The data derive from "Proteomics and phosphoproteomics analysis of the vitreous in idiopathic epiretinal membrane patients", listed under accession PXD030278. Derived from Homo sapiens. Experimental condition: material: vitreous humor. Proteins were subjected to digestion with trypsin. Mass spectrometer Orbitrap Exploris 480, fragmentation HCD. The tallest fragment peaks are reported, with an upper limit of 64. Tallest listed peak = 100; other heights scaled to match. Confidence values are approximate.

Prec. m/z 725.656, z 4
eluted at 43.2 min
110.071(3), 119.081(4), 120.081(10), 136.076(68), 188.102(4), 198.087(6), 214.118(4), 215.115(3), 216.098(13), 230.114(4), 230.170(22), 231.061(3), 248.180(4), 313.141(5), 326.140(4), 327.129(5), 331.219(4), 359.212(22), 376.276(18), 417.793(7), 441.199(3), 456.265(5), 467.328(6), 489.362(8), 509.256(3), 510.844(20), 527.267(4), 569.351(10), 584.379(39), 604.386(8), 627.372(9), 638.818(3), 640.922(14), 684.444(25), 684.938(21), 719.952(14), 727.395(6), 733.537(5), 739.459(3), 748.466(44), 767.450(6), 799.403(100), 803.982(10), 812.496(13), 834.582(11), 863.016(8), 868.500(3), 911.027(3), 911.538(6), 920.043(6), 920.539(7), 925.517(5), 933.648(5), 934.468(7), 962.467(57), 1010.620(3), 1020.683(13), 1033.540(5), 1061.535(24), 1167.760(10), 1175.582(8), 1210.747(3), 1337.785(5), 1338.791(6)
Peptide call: (tmt)-EPLDDYVNTQGASLFSVTK(tmt)K(tmt)
Reliability: 99%
Chemical formula: C122[13C]12H214N27[15N]3O40 | Calculated mass: 2898.5947 Da | Intensity explained: 85% | Cleavages seen: 18 of 19 | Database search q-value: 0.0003 | From protein: Plasminogen (PLG, P00747) | Protein positions: 20-39 | Protein's organism: Homo sapiens | Residues whose order the peaks leave open: none
Assigned peaks: 120.081 [Imm-F]; 136.076 [Imm-Y]; 188.102 [int(NT-CO)]; 198.087 [int(NT-H2O)]; 214.118 [int(VN)]; 216.098 [int(NT)]; 230.114 [int(TQ)]; 230.170 [intact tag]; 231.061 [int(DD)]; 331.219 [a1]; 359.212 [b1]; 376.276 [y1]; 417.793 [y3++]; 441.199 [int(PLDD)]; 456.265 [b2]; 467.328 [y4++]; 510.844 [y5++]; 569.351 [b3]; 584.379 [y6++]; 640.922 [y7++]; 684.444 [y8++]; 719.952 [y9++]; 733.537 [y2]; 739.459 [y10-H2O++]; 748.466 [y10++]; 799.403 [b5]; 803.982 [y11-NH3++]; 812.496 [y11++]; 834.582 [y3]; 863.016 [y12++]; 911.027 [y13-H2O++]; 911.538 [y13-NH3++]; 920.043 [y13++]; 920.539 [y13++ isotope]; 933.648 [y4]; 934.468 [a6]; 962.467 [b6]; 1020.683 [y5]; 1033.540 [a7]; 1061.535 [b7]; 1167.760 [y6]; 1175.582 [b8]